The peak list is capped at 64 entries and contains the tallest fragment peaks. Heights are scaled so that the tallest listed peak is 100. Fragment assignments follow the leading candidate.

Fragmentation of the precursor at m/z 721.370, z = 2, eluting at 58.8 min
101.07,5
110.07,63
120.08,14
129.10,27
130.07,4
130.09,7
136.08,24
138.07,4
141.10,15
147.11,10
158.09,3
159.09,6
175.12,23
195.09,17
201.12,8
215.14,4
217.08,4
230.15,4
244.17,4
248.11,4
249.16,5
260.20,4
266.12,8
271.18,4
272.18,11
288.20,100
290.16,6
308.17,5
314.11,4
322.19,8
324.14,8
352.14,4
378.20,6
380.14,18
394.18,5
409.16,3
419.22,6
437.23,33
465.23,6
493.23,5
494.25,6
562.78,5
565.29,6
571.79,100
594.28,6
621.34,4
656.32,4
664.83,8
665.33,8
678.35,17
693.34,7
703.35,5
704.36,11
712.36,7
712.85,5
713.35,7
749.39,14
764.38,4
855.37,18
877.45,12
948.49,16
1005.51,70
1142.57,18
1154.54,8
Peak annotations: 175.12: y1, 288.20: y2, 678.35: y6, 749.39: y7, 877.45: y8, 948.49: y9, 1005.51: y10, 1142.57: y11, 571.79: y11 2+, 664.83: y12 2+, 437.23: b3, 494.25: b4, 565.29: b5, 693.34: b6, 764.38: b7, 1154.54: b11, 158.09: y1-NH3, 271.18: y2-NH3, 562.78: y11-H2O 2+, 656.32: y12-NH3 2+, 419.22: b3-H2O, 272.18: a2, 712.36: precursor-H2O 2+, 712.85: precursor-NH3 2+, 195.09: int. HG, 266.12: int. HGA, 324.14: int. WH, 394.18: int. HGAQ, 101.07: Imm-Q, 110.07: Imm-H, 120.08: Imm-F, 159.09: Imm-W, 665.33: y12 2+ isotope, 713.35: precursor-NH3 2+ isotope
Proposed sequence: LWHGAQAGAFDLR
Confidence in the match: 0.99
Lower-ranked matches: none
Molecular formula: C66H96N20O17 | Bonds covered: 9 of 12 | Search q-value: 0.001 | Source protein: Delta-aminolevulinic acid dehydratase (Alad, P10518) | Location: 285-297 | Protein's organism: Mus musculus | Neutral mass: 1440.725 Da | Residues whose order the peaks leave open: G8-D11

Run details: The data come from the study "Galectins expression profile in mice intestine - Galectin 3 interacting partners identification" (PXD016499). Taxon: Mus musculus. Experimental condition: strain: C57BL/6; material: jejunum enterocytes. Digest: trypsin. Which fragmentation method? HCD.